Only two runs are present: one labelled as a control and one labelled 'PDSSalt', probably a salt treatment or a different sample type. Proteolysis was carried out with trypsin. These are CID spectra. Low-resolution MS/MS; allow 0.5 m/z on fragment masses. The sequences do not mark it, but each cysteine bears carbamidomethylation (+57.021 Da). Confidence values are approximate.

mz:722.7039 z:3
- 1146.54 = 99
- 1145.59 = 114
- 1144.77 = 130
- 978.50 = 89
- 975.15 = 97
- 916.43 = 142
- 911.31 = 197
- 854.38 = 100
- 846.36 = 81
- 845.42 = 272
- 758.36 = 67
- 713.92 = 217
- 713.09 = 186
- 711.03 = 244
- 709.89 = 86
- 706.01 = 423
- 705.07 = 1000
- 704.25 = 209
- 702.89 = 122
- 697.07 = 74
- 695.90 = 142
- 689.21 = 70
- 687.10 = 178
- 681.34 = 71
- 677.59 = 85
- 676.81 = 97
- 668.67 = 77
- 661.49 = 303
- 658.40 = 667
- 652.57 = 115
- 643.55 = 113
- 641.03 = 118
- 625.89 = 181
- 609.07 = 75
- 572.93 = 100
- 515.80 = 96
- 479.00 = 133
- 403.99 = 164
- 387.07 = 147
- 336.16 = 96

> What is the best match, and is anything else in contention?
VMIHQPSGGASGQASDIAIQAK [99%]

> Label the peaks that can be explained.
b5 = 609.07; b13++ = 625.89; y6 = 643.55; y14++ = 658.40; b14++ = 661.49; y15++ = 687.10; b6-NH3 = 689.21; b15-H2O++ = 695.90; b15++ = 705.07; y7 = 758.36; y8 = 845.42; y8 iso1 = 846.36; b18++ = 854.38; y9 = 916.43; b20++ = 975.15; b10 = 978.50

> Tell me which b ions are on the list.
b5, b10, b13, b14, b15, b18 and b20.

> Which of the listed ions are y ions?
y6, y7, y8, y9, y14 and y15.